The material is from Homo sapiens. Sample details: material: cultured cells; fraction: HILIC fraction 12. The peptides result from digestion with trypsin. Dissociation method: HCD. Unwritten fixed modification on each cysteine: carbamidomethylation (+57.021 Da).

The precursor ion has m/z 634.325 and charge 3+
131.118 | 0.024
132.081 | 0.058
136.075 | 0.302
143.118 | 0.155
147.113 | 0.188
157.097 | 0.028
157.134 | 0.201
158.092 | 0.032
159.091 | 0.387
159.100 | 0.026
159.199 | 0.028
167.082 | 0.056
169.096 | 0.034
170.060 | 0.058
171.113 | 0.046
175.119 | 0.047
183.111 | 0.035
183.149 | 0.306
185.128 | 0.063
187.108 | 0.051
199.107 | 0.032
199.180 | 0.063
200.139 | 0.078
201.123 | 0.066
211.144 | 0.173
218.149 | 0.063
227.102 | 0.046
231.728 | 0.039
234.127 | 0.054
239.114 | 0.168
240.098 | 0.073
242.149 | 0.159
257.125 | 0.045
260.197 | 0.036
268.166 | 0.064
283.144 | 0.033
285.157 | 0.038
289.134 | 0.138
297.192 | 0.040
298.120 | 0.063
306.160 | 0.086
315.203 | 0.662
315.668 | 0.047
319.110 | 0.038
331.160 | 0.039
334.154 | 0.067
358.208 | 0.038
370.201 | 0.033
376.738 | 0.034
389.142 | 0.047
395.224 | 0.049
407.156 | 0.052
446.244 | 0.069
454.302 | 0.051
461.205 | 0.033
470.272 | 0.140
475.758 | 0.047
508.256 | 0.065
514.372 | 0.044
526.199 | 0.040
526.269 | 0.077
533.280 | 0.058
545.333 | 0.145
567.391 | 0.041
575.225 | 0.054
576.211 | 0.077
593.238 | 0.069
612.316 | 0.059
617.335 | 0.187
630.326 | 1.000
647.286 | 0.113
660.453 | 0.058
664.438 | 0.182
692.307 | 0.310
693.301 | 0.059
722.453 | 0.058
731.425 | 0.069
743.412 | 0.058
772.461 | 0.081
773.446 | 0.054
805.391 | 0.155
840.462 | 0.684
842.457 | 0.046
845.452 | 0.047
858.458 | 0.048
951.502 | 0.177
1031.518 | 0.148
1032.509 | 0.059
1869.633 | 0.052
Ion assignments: 147.113 = y1; 218.149 = y2; 315.203 = y3; 446.244 = y4; 533.280 = y5; 630.326 = y6; 315.668 = y6^2; 743.412 = y7; 840.462 = y8; 334.154 = b2; 593.238 = b5; 692.307 = b6; 805.391 = b7; 200.139 = y2-H2O; 201.123 = y2-NH3; 297.192 = y3-H2O; 612.316 = y6-H2O; 951.502 = y9-NH3; 475.758 = y9-H2O^2; 575.225 = b5-H2O; 306.160 = a2; 169.096 = internal-PA; 183.149 = internal-PL-CO; 211.144 = internal-PL; 242.149 = internal-LQ; 257.125 = internal-QQ; 407.156 = internal-FGSD; 526.269 = internal-PLPSM; 159.091 = W immonium
First choice: WFGSDVLQQPLPSMPAK, probability 99%
Modified residues: none; Molecular formula: C88H133N21O24S; Theoretical neutral mass: 1899.9553 Da; Intensity explained: 55%; Bond coverage: 12 of 16; Species: Homo sapiens; Measured neutral mass: 1899.953 Da